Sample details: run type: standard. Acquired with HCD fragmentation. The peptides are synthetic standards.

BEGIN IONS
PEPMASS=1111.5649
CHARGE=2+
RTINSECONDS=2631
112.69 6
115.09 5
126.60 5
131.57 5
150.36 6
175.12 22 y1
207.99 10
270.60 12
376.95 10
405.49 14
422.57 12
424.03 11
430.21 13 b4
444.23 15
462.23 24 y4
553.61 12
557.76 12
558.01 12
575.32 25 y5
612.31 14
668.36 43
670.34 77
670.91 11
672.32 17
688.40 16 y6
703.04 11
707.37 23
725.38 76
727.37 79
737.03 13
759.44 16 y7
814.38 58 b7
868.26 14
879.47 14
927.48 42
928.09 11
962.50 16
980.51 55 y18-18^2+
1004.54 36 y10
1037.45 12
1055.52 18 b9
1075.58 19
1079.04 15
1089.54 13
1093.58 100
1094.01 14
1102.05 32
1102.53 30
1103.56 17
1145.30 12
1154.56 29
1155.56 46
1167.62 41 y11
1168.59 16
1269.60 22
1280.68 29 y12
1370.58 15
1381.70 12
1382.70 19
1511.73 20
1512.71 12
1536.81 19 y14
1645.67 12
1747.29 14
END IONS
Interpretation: MLGQQQQQLYSSAALLTGER, very strong
Explained intensity: 25%; Measured neutral mass: 2221.115 Da; Order taken from the database: M1-Q4, S11-A13, T17-E19